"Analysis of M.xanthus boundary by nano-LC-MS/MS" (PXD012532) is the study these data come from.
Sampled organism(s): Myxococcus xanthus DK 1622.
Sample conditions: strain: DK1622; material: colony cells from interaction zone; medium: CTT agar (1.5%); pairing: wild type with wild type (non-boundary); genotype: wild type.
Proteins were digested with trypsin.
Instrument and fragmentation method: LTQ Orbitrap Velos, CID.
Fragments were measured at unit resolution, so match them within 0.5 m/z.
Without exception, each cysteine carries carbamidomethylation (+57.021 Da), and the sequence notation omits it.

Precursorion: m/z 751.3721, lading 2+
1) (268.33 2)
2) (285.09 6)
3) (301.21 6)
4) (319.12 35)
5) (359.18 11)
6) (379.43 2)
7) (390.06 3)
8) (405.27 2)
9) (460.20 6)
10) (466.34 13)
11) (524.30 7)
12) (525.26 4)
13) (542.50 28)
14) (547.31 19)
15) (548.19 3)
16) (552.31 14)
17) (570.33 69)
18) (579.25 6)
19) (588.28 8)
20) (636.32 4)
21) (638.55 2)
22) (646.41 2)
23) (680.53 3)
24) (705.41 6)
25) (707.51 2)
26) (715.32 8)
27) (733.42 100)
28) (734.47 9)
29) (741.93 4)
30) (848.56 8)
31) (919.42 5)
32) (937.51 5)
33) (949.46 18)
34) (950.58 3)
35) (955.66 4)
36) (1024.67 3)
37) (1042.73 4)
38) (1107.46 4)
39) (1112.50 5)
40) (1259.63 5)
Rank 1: ELFYTDSVSTPSR [fairly confident]
Mods: none | Elemental formula: C66H100N16O24 | Calculated monoisotopic mass: 1500.7096 Da | Cleavages seen: 9 of 12 | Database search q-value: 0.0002 | From protein: prolyl oligopeptidase (pep, Q1DAS8) | Observed mass: 1500.730 Da
Identified fragments:
mz,ion
359.18,y3+
390.06,b3+
460.20,y4+
466.34,y9-H2O++
547.31,y5+
548.19,y5+ isotope
636.32,b5-H2O+
646.41,y6+
715.32,y7-H2O+
733.42,y7+
734.47,y7+ isotope
848.56,y8+
937.51,b8-H2O+
949.46,y9+
950.58,y9+ isotope
1112.50,y10+
1259.63,y11+